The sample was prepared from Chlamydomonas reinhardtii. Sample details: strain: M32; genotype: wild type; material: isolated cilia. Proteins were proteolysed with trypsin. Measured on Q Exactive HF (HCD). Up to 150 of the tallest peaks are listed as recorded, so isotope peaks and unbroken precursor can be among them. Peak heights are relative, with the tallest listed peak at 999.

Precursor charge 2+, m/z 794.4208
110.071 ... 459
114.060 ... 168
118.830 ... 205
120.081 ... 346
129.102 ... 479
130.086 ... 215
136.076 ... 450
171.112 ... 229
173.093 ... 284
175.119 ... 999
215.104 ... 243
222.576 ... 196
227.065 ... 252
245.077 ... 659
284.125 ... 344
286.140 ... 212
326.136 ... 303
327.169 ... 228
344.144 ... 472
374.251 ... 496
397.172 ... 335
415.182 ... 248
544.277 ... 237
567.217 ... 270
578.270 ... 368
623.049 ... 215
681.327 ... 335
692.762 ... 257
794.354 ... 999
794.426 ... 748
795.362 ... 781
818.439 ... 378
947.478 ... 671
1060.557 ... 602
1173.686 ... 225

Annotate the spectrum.
175.12 y1; 947.48 y8; 245.08 b2; 1060.56 y9; 374.25 y3; 344.14 b3; 818.44 y7; 397.17 b4-H2O; 326.14 b3-H2O; 227.07 b2-H2O; 415.18 b4; 215.10 int DV; 171.11 int VA; 286.14 int DVA

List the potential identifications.
EDVALIESLEDAKR - near certain, 99%